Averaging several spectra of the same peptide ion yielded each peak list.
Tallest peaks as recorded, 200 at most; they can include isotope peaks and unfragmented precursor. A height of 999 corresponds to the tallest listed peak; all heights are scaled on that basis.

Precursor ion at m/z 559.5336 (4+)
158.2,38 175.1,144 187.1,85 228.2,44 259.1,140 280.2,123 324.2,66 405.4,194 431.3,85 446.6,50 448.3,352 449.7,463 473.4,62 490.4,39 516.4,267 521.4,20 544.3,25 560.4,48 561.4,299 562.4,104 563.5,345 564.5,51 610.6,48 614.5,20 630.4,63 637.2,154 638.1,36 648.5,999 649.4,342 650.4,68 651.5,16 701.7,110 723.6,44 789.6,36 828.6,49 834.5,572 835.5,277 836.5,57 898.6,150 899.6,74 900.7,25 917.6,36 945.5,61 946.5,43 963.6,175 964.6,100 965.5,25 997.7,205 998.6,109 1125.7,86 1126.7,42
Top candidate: AHAVHPITAVQM(+15.99)EWSLWSR [confident]
Theoretical neutral mass: 2234.1055 Da | Intensity explained: 81% | Order taken from the database: A1-A3, V4-H5, P6-A9, S15-L16, W17-S18
Peak assignments: 175.1 is y1 | 448.3 is y3 | 648.5 is y5 | 834.5 is y6 | 963.6 is y7 | 280.2 is b3 | 516.4 is b5 | 259.1 is b5(2+) | 898.6 is b9 | 449.7 is b9(2+) | 997.7 is b10 | 1125.7 is b11 | 563.5 is b11(2+) | 637.2 is b12(2+) | 701.7 is b13(2+) | 158.2 is y1-NH3 | 431.3 is y3-NH3 | 544.3 is y4-NH3 | 630.4 is y5-H2O | 945.5 is y7-H2O | 405.4 is b8-H2O(2+) | 490.4 is b10-H2O(2+) | 649.4 is y5 iso1 | 835.5 is y6 iso1 | 899.6 is b9 iso1 | 964.6 is y7 iso1 | 998.6 is b10 iso1 | 1126.7 is b11 iso1

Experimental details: This one is from Zea mays. Fragmentation was carried out by HCD. Expect fragment mass errors of up to 0.5 m/z.